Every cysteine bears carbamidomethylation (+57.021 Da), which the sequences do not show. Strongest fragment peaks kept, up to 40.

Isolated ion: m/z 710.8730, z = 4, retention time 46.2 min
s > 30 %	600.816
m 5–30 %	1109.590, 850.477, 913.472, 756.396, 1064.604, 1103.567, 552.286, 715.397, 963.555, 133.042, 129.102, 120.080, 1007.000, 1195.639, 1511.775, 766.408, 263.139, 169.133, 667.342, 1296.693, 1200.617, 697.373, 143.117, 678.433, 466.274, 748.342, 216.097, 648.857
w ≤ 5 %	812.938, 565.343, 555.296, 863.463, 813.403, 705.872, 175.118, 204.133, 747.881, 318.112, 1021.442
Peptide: GIKSVTELN[+0.9840]GDTITNTMTLGDIVYKR
Posterior probability: 95%
PTMs: deamidation on N9
Molecular formula: C122H206N32O43S
Theoretical neutral mass: 2839.4637 Da
Cleavages seen: 15 of 25
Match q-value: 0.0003
Source protein: Fatty acid-binding protein, liver (Fabp1, P12710)
Location: 97-122
Taxon: Mus musculus
Observed mass: 2839.463 Da
Marked peaks:
- y1, 175.118
- y3, 466.274
- y4, 565.343
- y5, 678.433
- y7, 850.477
- y8, 963.555
- y9, 1064.604
- y10, 1195.639
- y11, 1296.693
- y11^2, 648.857
- y12^2, 705.872
- y13, 1511.775
- y13^2, 756.396
- y14^2, 812.938
- y15^2, 863.463
- y18^2, 1007.000
- b7, 715.397
- y13-NH3^2, 747.881
- a2, 143.117

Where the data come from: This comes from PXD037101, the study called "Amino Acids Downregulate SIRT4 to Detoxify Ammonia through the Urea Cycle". Biological source: Mus musculus. Recorded for this sample: material: liver; extract: carbamyl-lysine peptide immunoenrichment. Digestion protease: trypsin. The instrument was Orbitrap Fusion Lumos, and the fragmentation method was HCD.